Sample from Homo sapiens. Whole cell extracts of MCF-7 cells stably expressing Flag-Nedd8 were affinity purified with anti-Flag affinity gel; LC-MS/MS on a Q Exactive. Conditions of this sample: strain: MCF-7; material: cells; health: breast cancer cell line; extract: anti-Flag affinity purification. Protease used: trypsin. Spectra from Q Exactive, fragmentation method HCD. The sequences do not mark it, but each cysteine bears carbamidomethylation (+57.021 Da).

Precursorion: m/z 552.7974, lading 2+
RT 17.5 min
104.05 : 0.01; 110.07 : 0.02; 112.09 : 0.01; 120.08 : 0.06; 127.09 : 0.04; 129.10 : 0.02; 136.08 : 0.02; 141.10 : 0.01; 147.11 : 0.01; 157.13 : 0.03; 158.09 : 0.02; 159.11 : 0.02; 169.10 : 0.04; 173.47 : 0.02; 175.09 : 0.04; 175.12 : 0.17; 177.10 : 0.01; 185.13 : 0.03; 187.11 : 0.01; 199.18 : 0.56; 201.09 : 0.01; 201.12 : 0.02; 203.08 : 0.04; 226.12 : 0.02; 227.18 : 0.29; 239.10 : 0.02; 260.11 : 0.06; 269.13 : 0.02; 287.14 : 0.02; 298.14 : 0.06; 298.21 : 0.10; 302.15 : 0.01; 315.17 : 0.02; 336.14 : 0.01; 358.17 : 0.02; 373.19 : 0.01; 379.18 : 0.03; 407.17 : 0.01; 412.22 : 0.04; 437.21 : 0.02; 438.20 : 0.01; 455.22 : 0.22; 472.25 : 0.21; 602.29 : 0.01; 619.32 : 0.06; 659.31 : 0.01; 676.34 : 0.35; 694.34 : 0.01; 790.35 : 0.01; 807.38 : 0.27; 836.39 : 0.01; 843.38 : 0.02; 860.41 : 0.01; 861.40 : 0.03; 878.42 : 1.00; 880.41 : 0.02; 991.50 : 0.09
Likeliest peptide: IIAMGFPAER (confidence 0.99)
Modified residues: none
Elemental formula: C50H81N13O13S
Monoisotopic mass: 1103.5798 Da
Error: +0.4 ppm
Backbone bonds with an ion: 7 of 9
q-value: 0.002
Protein match: Phosphatidylinositol 3,4,5-trisphosphate 3-phosphatase and dual-specificity protein phosphatase PTEN (PTEN, P60484)
Peak labels:
175.12 → y1
472.25 → y4
619.32 → y5
676.34 → y6
807.38 → y7
878.42 → y8
991.50 → y9
227.18 → b2
298.21 → b3
158.09 → y1-NH3
287.14 → y2-NH3
358.17 → y3-NH3
455.22 → y4-NH3
602.29 → y5-NH3
659.31 → y6-NH3
790.35 → y7-NH3
860.41 → y8-H2O
861.40 → y8-NH3
199.18 → a2
141.10 → int. PA-CO
157.13 → int. IA-CO
169.10 → int. PA
175.09 → int. AM-CO
185.13 → int. IA
201.09 → int. AE
203.08 → int. AM
260.11 → int. AMG
298.14 → int. PAE
302.15 → int. GFP
336.14 → int. MGF
373.19 → int. IAMG
407.17 → int. AMGF
104.05 → imm. M
112.09 → imm. R-NH3
120.08 → imm. F